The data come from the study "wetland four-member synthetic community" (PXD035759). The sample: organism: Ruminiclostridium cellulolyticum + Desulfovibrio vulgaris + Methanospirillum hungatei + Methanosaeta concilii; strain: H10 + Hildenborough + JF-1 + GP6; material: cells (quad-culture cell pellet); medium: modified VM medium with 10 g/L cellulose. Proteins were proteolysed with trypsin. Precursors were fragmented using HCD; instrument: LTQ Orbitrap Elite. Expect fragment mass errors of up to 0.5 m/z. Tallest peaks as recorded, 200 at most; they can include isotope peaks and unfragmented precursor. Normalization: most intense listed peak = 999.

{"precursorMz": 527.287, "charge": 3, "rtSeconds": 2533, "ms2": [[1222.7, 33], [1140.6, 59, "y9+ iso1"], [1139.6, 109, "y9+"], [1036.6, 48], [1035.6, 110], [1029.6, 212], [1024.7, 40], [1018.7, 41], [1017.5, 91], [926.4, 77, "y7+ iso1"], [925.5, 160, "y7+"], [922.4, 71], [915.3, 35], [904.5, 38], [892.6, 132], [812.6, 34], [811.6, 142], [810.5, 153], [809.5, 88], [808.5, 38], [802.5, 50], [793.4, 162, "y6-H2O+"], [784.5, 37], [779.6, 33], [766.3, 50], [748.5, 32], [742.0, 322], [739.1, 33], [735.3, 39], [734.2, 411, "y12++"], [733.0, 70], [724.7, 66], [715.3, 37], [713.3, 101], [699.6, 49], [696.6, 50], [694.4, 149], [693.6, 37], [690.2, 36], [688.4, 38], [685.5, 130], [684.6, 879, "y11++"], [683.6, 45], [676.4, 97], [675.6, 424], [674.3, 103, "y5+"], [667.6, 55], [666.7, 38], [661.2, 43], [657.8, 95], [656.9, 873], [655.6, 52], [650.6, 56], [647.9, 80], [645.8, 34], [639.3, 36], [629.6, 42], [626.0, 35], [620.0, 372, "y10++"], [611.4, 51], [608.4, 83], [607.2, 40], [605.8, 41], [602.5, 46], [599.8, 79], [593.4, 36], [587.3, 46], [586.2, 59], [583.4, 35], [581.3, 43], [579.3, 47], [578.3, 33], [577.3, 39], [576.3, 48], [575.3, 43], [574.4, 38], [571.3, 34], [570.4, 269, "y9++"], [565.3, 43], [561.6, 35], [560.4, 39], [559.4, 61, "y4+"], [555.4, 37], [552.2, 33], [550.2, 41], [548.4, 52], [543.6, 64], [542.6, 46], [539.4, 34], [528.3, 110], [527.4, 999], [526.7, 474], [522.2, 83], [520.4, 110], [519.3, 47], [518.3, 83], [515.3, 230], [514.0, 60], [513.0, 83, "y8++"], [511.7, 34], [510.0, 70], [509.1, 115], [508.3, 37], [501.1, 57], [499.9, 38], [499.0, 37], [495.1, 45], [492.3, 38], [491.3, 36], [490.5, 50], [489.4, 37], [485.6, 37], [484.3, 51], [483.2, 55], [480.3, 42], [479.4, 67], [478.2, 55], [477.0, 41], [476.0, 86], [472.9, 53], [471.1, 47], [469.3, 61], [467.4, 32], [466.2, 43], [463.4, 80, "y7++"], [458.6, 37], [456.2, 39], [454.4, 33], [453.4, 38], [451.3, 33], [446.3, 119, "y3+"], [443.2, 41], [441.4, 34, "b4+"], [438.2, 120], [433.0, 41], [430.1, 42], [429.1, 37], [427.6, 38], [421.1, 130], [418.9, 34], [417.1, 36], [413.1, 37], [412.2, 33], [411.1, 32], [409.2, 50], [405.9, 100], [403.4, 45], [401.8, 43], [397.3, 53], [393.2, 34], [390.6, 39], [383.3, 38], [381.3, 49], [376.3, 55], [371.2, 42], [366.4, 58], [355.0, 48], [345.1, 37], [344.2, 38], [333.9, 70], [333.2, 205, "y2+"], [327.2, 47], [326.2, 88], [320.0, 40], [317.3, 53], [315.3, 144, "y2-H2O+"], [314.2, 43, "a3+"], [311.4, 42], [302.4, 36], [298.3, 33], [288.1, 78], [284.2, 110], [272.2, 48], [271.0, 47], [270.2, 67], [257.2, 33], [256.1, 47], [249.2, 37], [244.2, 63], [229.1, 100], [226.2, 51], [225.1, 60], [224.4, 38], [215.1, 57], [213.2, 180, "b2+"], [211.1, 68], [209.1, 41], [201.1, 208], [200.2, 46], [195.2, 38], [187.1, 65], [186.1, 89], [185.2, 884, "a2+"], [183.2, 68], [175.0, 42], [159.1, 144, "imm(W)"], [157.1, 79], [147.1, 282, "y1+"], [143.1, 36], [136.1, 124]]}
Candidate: LVEVDVNHDILWK
Reliability: high, 99%
Modified residues: none | Formula: C73H114N18O21 | Share of listed intensity explained: 27% | Measured neutral mass: 1578.839 Da | Stretches of unproven order: N7-H8